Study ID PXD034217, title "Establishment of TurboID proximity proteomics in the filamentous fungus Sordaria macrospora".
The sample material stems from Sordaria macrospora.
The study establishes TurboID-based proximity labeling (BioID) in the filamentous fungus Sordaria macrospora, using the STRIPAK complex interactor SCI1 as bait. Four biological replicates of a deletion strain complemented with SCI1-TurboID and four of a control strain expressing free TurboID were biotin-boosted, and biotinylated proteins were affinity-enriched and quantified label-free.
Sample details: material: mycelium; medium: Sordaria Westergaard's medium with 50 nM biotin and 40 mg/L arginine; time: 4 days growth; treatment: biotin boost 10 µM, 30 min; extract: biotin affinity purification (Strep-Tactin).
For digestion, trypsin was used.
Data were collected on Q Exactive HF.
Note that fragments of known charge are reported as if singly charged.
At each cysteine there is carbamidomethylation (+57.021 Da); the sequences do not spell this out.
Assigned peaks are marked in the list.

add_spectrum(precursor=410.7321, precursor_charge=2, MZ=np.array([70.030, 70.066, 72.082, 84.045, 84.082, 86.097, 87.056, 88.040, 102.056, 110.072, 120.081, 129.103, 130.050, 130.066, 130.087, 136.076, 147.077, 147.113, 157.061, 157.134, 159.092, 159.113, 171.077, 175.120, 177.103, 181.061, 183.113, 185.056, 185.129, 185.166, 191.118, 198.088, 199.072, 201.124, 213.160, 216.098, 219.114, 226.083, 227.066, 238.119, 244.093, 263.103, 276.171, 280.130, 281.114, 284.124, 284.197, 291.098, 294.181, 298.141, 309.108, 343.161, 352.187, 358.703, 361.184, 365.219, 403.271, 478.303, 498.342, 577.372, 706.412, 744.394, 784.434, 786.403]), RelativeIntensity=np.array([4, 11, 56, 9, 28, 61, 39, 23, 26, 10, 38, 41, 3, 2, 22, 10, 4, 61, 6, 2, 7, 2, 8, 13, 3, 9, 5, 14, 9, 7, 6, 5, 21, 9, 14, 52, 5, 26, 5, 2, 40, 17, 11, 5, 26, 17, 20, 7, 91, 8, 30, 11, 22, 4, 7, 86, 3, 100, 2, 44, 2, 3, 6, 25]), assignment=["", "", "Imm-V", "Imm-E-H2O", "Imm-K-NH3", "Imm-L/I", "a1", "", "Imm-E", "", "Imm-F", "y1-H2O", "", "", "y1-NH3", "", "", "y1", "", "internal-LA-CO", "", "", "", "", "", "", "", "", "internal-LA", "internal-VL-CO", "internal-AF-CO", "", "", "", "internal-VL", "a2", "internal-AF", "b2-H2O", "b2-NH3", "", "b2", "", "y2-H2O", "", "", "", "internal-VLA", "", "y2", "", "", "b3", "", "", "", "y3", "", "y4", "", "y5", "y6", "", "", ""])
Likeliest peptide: NEVLAFK (prob. 0.99)
Elemental formula: C38H61N9O11
Calculated monoisotopic mass: 819.4491 Da
Bonds covered: 6 of 6
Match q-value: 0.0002
Measured neutral mass: 819.450 Da
Residues whose order the peaks leave open: none